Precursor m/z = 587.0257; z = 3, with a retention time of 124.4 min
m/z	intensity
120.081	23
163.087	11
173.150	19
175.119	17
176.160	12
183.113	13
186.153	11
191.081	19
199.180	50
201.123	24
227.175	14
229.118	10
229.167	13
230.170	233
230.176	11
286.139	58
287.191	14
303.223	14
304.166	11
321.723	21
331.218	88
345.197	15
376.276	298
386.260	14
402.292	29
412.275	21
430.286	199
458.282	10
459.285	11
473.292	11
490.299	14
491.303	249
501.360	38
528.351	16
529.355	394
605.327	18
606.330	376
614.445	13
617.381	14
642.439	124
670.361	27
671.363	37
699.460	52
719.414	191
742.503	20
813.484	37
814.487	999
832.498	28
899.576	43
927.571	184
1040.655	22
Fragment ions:
- 199.180: internal LL-CO
- 201.123: internal DL-CO
- 227.175: internal LL
- 229.118: internal DL
- 230.170: intact tag
- 286.139: internal LGD
- 303.223: a1
- 331.218: b1
- 376.276: y1
- 402.292: a2
- 412.275: b2-H2O
- 430.286: b2
- 473.292: y6++
- 491.303: y2
- 501.360: a3
- 529.355: b3
- 606.330: y3
- 614.445: a4
- 642.439: b4
- 699.460: b5
- 719.414: y4
- 814.487: b6
- 832.498: y5
- 899.576: a7
- 927.571: b7
- 1040.655: b8
Candidates: {"(+229.16)-TVVLGDLLIDDK(+229.16)": 0.99}
Modifications: a TMT 6/10/11-plex tag on the N-terminus and a TMT 6/10/11-plex tag on K12
Theoretical neutral mass: 1758.0544 Da
Error: +0.5 ppm
Explained intensity: 90%
Bonds covered: 11 of 11
From protein: 5'(3')-deoxyribonucleotidase, cytosolic type (NT5C, Q8TCD5)
Position in protein: 135-146
Protein's organism: Homo sapiens
Precursor neutral mass: 1758.055 Da
Order not shown by the fragments: none

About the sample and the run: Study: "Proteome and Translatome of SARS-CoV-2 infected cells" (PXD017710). The biological source of the sample is Homo sapiens. Sample conditions: run type: fraction series; material: cells; fraction: 4. Digestion protease: trypsin. Mass spectrometer Q Exactive HF, fragmentation HCD.